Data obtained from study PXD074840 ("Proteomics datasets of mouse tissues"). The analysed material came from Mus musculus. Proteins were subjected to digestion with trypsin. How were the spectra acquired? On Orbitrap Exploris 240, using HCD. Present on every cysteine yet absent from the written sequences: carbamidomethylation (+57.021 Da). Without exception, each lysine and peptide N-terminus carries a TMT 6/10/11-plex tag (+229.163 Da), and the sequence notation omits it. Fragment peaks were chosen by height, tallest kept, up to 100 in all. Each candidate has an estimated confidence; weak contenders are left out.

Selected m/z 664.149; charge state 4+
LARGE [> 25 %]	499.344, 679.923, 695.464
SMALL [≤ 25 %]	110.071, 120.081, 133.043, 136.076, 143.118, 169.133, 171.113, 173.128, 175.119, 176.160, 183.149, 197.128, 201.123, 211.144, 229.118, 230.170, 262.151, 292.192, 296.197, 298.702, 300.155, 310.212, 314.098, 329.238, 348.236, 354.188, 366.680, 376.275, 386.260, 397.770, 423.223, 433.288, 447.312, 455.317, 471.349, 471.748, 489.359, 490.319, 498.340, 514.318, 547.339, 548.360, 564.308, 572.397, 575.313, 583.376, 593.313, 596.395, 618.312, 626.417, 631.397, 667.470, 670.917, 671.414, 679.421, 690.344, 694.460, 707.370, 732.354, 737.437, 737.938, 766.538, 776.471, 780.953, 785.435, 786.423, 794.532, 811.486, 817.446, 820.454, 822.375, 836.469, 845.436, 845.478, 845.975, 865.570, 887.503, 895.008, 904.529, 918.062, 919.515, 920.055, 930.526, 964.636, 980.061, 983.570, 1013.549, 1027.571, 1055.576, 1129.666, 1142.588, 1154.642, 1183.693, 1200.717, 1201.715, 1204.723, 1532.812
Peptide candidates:
#1 VGIPVVAVESDPKQLDTAK (high)
Elemental formula: C111[13C]12H208N25[15N]3O35 | Calculated mass: 2652.5671 Da | Cleavages seen: 17 of 18 | Source protein: Peroxisomal bifunctional enzyme (Ehhadh, Q9DBM2) | Position in protein: 317-335 | Residues the ladder does not order: L15-D16
Matched peaks:
y8++ 679.92
b5 695.46
b3 499.34
b7 865.57
y3 548.36
tag ion 230.17
b6 794.53
y1 376.28
b2 386.26
y10++ 780.95
y11++ isotope 845.98
a5 667.47
y12++ 895.01
y11++ 845.48
y13++ 930.53
a3 471.35
y2 447.31
y5 776.47
internal PKQLD 811.49
internal GI 171.11
internal GI-CO 143.12
y9++ isotope 737.94
internal IP 211.14
y9++ 737.44
internal IP-CO 183.15
y11-H2O++ 836.47
internal PKQ 583.38
internal PK 455.32
y6 904.53
y8-NH3++ 671.41
y8-H2O++ 670.92
b4 596.40
internal VE-CO 201.12
internal VE 229.12
b1 329.24
y14++ 980.06
internal PV 197.13
internal PV-CO 169.13
a6 766.54
internal IPV 310.21
y7++ 631.40
y6-NH3 887.50
internal PVV 296.20
internal AVE 300.16
b8 964.64